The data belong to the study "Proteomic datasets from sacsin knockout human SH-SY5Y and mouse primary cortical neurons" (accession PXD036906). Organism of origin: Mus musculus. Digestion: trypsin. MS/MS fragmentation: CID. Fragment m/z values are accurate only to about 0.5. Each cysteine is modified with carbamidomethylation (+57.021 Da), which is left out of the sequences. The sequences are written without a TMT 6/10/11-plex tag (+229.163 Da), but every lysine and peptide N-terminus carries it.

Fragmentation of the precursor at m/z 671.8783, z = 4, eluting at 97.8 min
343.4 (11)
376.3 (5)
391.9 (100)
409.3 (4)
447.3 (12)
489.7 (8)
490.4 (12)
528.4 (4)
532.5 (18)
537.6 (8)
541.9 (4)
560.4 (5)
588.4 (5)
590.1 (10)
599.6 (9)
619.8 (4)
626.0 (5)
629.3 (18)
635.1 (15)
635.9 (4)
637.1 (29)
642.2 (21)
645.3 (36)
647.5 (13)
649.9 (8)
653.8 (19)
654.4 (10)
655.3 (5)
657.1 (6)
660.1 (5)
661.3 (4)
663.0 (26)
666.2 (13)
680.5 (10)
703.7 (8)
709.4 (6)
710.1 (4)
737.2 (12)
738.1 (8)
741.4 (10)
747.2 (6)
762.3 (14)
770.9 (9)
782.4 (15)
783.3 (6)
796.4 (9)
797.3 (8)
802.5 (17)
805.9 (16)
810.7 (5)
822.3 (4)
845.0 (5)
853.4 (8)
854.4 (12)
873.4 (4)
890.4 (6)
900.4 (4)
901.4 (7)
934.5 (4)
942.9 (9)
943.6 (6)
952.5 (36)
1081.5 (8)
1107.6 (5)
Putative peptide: LPPASTPTSPSSPGLSPVPPPDK, probability 90%
Formula: C116[13C]8H200N26[15N]2O37
Monoisotopic mass: 2683.4838 Da
Matched intensity: 30%
Source protein: Serine/threonine-protein phosphatase 2A 56 kDa regulatory subunit beta isoform (Ppp2r5b, Q6PD28)
Location: 5-27
Organism: Mus musculus
Precursor neutral mass: 2683.484 Da
Residues whose order the peaks leave open: L1-T6, P7-S9, P10-S16, P17-V18, P21-D22
Peak assignments:
- 376.3: y1
- 588.4: y3
- 782.4: y5
- 391.9: y5^2
- 802.5: y14^2
- 796.4: b6
- 1081.5: b9
- 854.4: b16^2
- 952.5: b18^2
- 343.4: b1 or y4^2
- 783.3: y5 13C